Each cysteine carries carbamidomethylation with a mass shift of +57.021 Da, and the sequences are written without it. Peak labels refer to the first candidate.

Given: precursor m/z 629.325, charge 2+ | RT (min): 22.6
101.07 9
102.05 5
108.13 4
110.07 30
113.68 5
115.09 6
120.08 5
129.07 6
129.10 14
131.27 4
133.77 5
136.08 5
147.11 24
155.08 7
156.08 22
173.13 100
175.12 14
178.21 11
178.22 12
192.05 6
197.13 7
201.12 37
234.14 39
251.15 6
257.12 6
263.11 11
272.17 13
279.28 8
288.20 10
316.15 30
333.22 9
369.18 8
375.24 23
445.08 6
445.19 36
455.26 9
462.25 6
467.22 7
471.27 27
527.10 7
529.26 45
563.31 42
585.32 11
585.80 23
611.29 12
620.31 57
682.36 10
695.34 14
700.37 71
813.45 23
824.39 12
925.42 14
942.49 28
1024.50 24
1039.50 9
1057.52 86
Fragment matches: y1 at 147.11, y2 at 234.14, y3 at 333.22, y4 at 462.25, y5 at 563.31, y6 at 700.37, y7 at 813.45, y8 at 942.49, y9 at 1057.52, y9++ at 529.26, y10++ at 585.80, b2 at 201.12, b3 at 316.15, b4 at 445.19, b6 at 695.34, b8 at 925.42, b9 at 1024.50, y1-H2O at 129.10, y6-H2O at 682.36, y9-H2O at 1039.50, a2 at 173.13, parent-H2O++ at 620.31, IH internal at 251.15, HTEV internal at 467.22, Imm-E at 102.05, Imm-H at 110.07
Best hit: SLDEIHTEVSK [very likely]
PTMs: none; Elemental formula: C53H88N14O21; Share of listed intensity explained: 73%

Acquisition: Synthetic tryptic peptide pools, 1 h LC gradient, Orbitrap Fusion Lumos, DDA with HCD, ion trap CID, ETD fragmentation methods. Sample details: run type: standard; material: synthetic tryptic peptide pool. The experiment used HCD for fragmentation. Source: synthetic peptides.